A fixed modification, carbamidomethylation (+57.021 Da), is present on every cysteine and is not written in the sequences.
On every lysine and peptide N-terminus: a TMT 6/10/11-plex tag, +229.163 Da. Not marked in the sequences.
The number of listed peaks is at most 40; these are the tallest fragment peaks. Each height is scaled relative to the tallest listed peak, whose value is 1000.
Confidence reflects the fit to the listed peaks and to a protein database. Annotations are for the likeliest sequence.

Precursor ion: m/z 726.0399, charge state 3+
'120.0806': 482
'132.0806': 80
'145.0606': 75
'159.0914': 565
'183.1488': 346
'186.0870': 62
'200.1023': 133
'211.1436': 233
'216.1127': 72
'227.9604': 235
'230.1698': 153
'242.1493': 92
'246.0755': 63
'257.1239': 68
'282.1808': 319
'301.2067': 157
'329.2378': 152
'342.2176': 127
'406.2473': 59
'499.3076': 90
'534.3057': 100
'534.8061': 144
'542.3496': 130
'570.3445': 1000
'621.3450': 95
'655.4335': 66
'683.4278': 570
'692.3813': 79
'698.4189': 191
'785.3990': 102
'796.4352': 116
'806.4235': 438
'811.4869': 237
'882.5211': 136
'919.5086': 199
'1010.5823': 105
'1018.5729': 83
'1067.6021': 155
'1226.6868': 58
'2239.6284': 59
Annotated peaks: 301.2067 (b(1)), 499.3076 (b(3)), 570.3445 (b(4)), 683.4278 (b(5)), 811.4869 (b(6)), 882.5211 (b(7)), 1010.5823 (b(8)), 1067.6021 (b(9)), 542.3496 (a(4)), 655.4335 (a(5)), 145.0606 (SG internal), 183.1488 (PI-CO internal), 186.0870 (QG internal), 200.1023 (QA internal), 211.1436 (PI internal), 242.1493 (IQ internal), 257.1239 (AQG internal), 282.1808 (PIA internal), 120.0806 (immonium F), 159.0914 (immonium W), 230.1698 (cleaved tag)
Ranked matches:
1. APTAIQAQGWPIAMSGSNF	0.90
Mods: only the fixed ones
Monoisotopic mass: 2175.0986 Da
Error: -0.3 ppm
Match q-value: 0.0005
Termini: one end was not made by the enzyme
Residues whose order the peaks leave open: P2-T3, W10-F19

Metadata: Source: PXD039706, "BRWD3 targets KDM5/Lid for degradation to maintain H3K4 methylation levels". Sample source (organism): Drosophila melanogaster. Conditions of this sample: material: embryos; time: 18-24 h after egg laying; extract: anti-HA immunoprecipitation; mixed conditions: BRWD3-HA IP and Oregon-R control IP, 3 replicates each. Enzymatic digestion was performed using trypsin. Run on Orbitrap Fusion, fragmented with HCD.